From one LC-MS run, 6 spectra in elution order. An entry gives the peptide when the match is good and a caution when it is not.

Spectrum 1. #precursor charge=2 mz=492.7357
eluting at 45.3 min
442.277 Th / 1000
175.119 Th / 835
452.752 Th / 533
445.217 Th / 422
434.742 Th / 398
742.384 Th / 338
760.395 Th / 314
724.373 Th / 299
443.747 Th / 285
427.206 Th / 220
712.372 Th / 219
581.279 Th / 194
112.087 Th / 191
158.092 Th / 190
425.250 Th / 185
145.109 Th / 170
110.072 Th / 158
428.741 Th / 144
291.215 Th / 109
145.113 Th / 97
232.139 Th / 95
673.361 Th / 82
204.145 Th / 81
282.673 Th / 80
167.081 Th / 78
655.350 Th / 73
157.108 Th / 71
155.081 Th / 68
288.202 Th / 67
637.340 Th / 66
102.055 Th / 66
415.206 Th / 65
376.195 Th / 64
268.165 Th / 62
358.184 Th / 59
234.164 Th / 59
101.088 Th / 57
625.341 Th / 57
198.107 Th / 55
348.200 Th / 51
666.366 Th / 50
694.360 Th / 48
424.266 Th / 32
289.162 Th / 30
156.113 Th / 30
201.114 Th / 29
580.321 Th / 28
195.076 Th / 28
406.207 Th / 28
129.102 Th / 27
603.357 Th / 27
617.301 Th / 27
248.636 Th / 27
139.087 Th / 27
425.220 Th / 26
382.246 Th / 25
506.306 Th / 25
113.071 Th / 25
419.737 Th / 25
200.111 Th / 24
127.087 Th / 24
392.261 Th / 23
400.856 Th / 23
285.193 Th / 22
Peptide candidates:
1) [iTRAQ4plex]-SGSS[Phospho]PGLR, 98%
Ion assignments: 112.087 -> imm. R-NH3, 127.087 -> internal PG-CO, 145.109 -> whole tag, 155.081 -> internal PG, 157.108 -> y1-H2O, 158.092 -> y1-NH3, 175.119 -> y1, 204.145 -> a1, 232.139 -> b1, 268.165 -> internal PGL, 288.202 -> y2, 289.162 -> b2, 348.200 -> a3, 358.184 -> b3-H2O, 376.195 -> b3, 424.266 -> y4-H2O, 425.250 -> y4-NH3, 442.277 -> y4, 443.747 -> precursor-H3PO4²⁺, 445.217 -> b4-H3PO4, 655.350 -> y7-H3PO4, 712.372 -> b7-H3PO4

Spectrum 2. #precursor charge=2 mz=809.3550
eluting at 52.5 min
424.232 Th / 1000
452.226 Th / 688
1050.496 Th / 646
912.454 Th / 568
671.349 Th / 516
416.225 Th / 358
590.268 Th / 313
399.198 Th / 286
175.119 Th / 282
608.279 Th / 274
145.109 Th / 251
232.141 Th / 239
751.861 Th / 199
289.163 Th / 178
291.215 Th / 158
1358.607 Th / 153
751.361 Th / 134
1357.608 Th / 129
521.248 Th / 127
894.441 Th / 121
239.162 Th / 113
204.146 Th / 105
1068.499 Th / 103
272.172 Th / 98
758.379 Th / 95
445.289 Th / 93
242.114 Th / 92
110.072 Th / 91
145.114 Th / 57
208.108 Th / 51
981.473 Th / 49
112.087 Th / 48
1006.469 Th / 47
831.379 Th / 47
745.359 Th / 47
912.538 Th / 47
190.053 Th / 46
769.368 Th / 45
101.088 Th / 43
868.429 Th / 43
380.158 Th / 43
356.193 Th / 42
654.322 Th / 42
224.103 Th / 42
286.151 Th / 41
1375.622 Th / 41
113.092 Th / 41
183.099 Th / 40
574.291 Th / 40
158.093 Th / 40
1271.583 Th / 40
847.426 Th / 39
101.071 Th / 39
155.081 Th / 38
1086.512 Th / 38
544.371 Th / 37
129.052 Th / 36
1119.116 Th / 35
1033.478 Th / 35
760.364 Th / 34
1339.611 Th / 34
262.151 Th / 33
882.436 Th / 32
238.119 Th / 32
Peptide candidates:
1) [iTRAQ4plex]-SGYSS[Phospho]PGSPGTPGSR, 90%
2) [iTRAQ4plex]-SGYS[Phospho]SPGSPGTPGSR, 5%
The site of the modification is ambiguous.
Ion assignments (top candidate): 112.087 -> imm. R-NH3, 145.109 -> whole tag, 155.081 -> internal PG, 158.093 -> y1-NH3, 175.119 -> y1, 204.146 -> a1, 224.103 -> internal PGS-H2O, 232.141 -> b1, 242.114 -> internal PGS, 262.151 -> y2, 289.163 -> b2, 399.198 -> y4-NH3, 416.225 -> y4, 424.232 -> a3, 452.226 -> b3, 521.248 -> b4-H2O, 574.291 -> y6, 608.279 -> b5-H3PO4, 654.322 -> y7-NH3, 671.349 -> y7, 758.379 -> y8, 760.364 -> precursor-H3PO4²⁺, 894.441 -> y10-H2O, 912.454 -> y10, 981.473 -> y11-H3PO4, 1068.499 -> y12-H3PO4

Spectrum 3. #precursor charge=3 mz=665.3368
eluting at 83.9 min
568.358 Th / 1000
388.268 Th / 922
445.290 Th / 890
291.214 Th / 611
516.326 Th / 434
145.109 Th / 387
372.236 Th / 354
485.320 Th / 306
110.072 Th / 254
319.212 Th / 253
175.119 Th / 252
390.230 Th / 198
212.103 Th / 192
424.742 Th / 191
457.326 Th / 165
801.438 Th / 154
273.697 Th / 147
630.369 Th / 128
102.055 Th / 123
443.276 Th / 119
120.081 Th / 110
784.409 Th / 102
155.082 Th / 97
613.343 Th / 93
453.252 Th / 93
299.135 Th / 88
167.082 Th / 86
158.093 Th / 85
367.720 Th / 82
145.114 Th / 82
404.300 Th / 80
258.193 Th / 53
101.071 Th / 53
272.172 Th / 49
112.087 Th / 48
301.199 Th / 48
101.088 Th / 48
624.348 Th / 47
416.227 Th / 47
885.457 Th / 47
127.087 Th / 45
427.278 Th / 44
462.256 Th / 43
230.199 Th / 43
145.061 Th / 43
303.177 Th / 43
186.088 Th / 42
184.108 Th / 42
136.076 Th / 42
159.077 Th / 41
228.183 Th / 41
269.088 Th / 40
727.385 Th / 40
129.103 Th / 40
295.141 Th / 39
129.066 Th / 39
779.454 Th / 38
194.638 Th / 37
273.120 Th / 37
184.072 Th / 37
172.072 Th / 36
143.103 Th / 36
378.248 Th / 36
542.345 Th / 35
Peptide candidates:
1) [iTRAQ4plex]-LNIT[Phospho]PNSGATGNNAGPK[iTRAQ4plex], 98%
Ion assignments: 101.071 -> internal GA-CO, 127.087 -> internal GP-CO, 129.066 -> internal GA, 145.061 -> internal SG, 145.109 -> whole tag, 155.082 -> internal GP, 158.093 -> internal NA-CO, 159.077 -> internal TG, 172.072 -> internal GN, 184.108 -> internal PN-CO, 186.088 -> internal NA, 194.638 -> y2²⁺, 212.103 -> internal PN, 230.199 -> a1, 258.193 -> b1, 273.120 -> internal TGN, 291.214 -> y1, 299.135 -> internal PNS, 372.236 -> b2, 388.268 -> y2, 427.278 -> y3-H2O, 445.290 -> y3, 457.326 -> a3, 485.320 -> b3, 516.326 -> y4, 568.358 -> b4-H3PO4, 613.343 -> y5-NH3, 630.369 -> y5, 727.385 -> y6-NH3, 779.454 -> b6-H3PO4, 784.409 -> y7-NH3, 801.438 -> y7, 885.457 -> y8-NH3

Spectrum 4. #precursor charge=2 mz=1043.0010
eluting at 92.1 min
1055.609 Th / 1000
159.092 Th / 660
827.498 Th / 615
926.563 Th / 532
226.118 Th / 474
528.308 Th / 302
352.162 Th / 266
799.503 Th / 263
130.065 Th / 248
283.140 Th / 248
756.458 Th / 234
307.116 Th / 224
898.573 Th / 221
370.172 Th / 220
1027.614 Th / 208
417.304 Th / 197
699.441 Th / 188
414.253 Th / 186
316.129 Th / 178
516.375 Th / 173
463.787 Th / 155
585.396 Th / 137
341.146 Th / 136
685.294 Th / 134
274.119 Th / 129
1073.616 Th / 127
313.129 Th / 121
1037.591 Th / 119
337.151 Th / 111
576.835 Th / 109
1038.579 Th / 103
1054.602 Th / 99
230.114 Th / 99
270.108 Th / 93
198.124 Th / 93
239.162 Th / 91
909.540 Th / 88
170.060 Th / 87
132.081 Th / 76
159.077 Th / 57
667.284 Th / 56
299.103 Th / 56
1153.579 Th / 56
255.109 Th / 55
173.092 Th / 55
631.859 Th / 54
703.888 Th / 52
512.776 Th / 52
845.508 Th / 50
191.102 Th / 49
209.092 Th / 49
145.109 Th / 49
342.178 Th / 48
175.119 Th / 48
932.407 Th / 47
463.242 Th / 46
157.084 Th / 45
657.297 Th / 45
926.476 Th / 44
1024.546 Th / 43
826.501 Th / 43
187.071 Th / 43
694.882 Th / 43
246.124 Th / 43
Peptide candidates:
1) [iTRAQ4plex]-K[iTRAQ4plex]VS[Phospho]NGAVEPQGSWEGTA, 99%
Ion assignments: 145.109 -> whole tag, 159.077 -> internal GT, 159.092 -> imm. W, 173.092 -> y2-H2O, 187.071 -> internal EG, 191.102 -> y2, 198.124 -> internal PQ-CO, 226.118 -> internal PQ, 230.114 -> y3-H2O, 246.124 -> internal SW-CO, 274.119 -> internal SW, 283.140 -> internal PQG, 316.129 -> internal WE, 342.178 -> internal NGAV, 370.172 -> internal PQGS, 417.304 -> b1, 516.375 -> b2, 528.308 -> b8-H3PO4²⁺, 576.835 -> b9-H3PO4²⁺, 585.396 -> b3-H3PO4, 685.294 -> internal PQGSWE, 699.441 -> b4-H3PO4, 756.458 -> b5-H3PO4, 827.498 -> b6-H3PO4, 926.563 -> b7-H3PO4, 932.407 -> y9, 1024.546 -> b7, 1055.609 -> b8-H3PO4, 1153.579 -> b8

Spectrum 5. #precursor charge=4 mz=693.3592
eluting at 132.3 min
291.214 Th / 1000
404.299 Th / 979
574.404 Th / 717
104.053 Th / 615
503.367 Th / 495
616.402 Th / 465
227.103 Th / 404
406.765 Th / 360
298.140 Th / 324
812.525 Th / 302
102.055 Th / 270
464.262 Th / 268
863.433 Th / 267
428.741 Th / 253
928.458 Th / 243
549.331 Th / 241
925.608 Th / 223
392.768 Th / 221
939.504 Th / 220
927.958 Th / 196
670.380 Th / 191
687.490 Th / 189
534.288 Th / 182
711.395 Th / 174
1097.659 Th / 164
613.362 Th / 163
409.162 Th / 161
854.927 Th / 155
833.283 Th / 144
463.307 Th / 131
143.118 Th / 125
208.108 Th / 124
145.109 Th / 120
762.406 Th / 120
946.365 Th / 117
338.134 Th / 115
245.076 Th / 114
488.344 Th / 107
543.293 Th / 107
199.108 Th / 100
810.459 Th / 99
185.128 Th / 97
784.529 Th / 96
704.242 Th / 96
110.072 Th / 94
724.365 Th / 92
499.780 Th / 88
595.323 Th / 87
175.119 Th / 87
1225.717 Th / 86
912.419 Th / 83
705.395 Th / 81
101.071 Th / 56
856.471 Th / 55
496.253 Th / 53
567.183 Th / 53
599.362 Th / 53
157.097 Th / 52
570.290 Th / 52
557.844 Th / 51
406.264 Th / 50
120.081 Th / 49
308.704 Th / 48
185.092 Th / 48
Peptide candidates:
1) [iTRAQ4plex]-AK[iTRAQ4plex]QPVIGDQNS[Phospho]DSDEMLAVLK[iTRAQ4plex], 85%
2) [iTRAQ4plex]-AK[iTRAQ4plex]QPVIGDQNSDS[Phospho]DEMLAVLK[iTRAQ4plex], 15%
The site of the modification is ambiguous.
Ion assignments (top candidate): 101.071 -> imm. Q, 102.055 -> imm. E, 104.053 -> imm. M, 145.109 -> whole tag, 185.128 -> internal LA, 245.076 -> internal DE, 291.214 -> y1, 308.704 -> b3²⁺, 404.299 -> y2, 406.765 -> b5²⁺, 463.307 -> b6²⁺, 488.344 -> b2, 503.367 -> y3, 549.331 -> b8²⁺, 574.404 -> y4, 613.362 -> b9²⁺, 616.402 -> b3, 670.380 -> b10²⁺, 687.490 -> y5, 724.365 -> y12-H3PO4²⁺, 762.406 -> b12-H3PO4²⁺, 784.529 -> a5, 812.525 -> b5, 863.433 -> b14-H3PO4²⁺, 912.419 -> b14²⁺, 925.608 -> b6, 927.958 -> b15-H3PO4²⁺, 928.458 -> b15-H3PO4²⁺ M+1, 1097.659 -> b8, 1225.717 -> b9

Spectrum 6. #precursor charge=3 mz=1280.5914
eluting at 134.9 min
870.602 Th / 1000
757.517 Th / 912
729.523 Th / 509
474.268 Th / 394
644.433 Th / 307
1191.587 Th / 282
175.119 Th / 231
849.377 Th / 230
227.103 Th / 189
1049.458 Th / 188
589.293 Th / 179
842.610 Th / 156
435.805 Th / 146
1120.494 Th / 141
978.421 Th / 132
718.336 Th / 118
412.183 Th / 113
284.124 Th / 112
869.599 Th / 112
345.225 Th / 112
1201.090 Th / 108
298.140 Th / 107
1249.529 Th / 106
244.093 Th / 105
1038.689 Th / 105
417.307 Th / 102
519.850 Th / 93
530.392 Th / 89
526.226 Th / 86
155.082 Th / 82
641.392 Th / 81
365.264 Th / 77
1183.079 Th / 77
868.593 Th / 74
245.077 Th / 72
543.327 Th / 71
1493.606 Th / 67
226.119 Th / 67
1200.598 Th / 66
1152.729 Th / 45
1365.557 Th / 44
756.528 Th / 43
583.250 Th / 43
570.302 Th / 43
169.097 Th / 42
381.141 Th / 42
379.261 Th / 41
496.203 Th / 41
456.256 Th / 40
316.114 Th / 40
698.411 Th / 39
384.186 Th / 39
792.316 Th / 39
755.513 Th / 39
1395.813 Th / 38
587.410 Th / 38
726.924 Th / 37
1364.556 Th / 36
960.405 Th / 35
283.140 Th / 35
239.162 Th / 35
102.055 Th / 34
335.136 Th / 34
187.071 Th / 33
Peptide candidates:
1) [iTRAQ4plex]-K[iTRAQ4plex]LGGLLPAGGENGPEATDVS[Phospho]DEDEAAEMEDEAVR, 55%
2) [iTRAQ4plex]-K[iTRAQ4plex]LGGLLPAGGENGPEAT[Phospho]DVSDEDEAAEMEDEAVR, 40%
The site of the modification is ambiguous.
Ion assignments (top candidate): 102.055 -> imm. E, 155.082 -> internal GP, 169.097 -> internal PA, 175.119 -> y1, 187.071 -> internal GE, 226.119 -> internal PAG, 227.103 -> internal PE, 244.093 -> internal EN, 245.077 -> internal DE, 283.140 -> internal PAGG, 284.124 -> internal GPE, 298.140 -> internal PEA, 316.114 -> internal DEA, 345.225 -> y3, 379.261 -> b5²⁺, 412.183 -> internal PAGGE, 417.307 -> b1, 435.805 -> b6²⁺, 456.256 -> y4-H2O, 474.268 -> y4, 519.850 -> b8²⁺, 526.226 -> internal PAGGEN, 530.392 -> b2, 587.410 -> b3, 589.293 -> y5, 641.392 -> b11²⁺, 644.433 -> b4, 698.411 -> b12²⁺, 718.336 -> y6, 726.924 -> b13²⁺, 729.523 -> a5, 757.517 -> b5, 842.610 -> a6, 849.377 -> y7, 870.602 -> b6, 960.405 -> y8-H2O, 978.421 -> y8, 1038.689 -> b8, 1049.458 -> y9, 1120.494 -> y10, 1152.729 -> b10, 1249.529 -> y11, 1364.556 -> y12, 1365.557 -> y12 M+1, 1395.813 -> b12, 1493.606 -> y13

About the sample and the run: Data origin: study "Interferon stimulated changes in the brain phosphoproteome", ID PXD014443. Organism(s): Mus musculus. The study asks how type I interferon (IFN-α) changes protein phosphorylation in the brain. Primary mouse microglia and astrocytes were treated with IFN-α for 0, 5, 15 and 30 min, and cerebella of transgenic GIFN39 mice with brain-targeted IFN-α production were compared with wild-type mice. Conditions were multiplexed with isobaric labels, and peptides were split into phospho-enriched and non-phosphorylated populations with HILIC fractionation. Digestion protease: trypsin. Instrument | Q Exactive.